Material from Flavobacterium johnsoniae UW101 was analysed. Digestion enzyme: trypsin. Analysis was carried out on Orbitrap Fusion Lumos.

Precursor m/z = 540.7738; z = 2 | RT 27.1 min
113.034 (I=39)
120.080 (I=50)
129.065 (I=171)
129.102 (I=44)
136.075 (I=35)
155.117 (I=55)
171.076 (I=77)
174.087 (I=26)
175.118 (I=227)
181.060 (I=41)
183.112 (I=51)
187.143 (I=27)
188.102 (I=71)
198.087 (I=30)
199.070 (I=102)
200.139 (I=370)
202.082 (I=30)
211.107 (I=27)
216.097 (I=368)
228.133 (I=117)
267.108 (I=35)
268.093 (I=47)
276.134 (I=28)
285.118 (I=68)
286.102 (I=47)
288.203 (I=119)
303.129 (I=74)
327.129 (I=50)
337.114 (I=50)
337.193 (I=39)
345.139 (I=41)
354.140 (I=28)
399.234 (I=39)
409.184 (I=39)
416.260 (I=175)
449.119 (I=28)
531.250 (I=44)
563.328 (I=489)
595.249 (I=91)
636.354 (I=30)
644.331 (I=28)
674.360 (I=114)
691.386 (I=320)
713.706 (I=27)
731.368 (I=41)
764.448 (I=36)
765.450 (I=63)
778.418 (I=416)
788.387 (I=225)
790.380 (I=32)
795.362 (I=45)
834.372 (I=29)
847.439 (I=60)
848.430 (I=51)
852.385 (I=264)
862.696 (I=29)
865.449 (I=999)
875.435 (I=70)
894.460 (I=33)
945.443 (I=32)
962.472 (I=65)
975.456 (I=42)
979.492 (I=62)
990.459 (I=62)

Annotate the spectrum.
120.08 imm. F; 174.09 internal-NS-CO; 175.12 y1; 188.10 a2; 198.09 b2-H2O; 199.07 b2-NH3; 202.08 internal-NS; 216.10 b2; 276.13 internal-QF; 285.12 b3-H2O; 286.10 b3-NH3; 288.20 y2; 303.13 b3; 399.23 y3-NH3; 416.26 y3; 563.33 y4; 674.36 y5-NH3; 691.39 y5; 778.42 y6; 847.44 y7-H2O; 848.43 y7-NH3; 865.45 y7; 962.47 y8-NH3; 979.49 y8

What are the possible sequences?
TNSSQFQLR (0.99)
Probable co-eluting peptide: NLGSIADM[Oxidation]SR, 2+, precursor 540.26. Ions: 228.13 b2; 409.18 y3; 595.25 y5; 795.36 y7; 852.39 y8